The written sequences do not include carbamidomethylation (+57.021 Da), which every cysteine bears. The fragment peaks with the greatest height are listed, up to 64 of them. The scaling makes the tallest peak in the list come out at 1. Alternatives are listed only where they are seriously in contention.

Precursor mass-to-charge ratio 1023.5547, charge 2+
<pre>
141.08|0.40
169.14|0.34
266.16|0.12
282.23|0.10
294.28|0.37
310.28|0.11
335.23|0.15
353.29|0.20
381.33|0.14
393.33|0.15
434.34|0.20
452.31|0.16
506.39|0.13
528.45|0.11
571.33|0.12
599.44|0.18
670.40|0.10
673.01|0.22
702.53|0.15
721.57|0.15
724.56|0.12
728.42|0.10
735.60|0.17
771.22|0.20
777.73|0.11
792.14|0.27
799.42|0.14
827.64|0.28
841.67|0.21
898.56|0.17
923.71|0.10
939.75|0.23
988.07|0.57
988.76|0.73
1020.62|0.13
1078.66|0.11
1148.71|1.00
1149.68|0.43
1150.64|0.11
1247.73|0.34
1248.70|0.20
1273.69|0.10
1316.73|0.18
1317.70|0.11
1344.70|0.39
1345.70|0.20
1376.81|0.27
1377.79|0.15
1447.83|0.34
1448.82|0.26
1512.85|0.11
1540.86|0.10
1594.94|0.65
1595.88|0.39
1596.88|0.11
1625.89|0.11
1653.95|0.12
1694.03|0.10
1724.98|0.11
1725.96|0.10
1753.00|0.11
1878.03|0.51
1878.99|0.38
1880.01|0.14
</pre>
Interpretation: not identified
Neutral mass: 2045.095 Da

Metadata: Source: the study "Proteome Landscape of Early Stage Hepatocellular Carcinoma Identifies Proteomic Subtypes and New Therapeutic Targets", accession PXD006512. Origin (species): Homo sapiens. The sample was digested using trypsin. MS/MS on Orbitrap Fusion, fragmentation by HCD. Expect fragment mass errors of up to 0.5 m/z.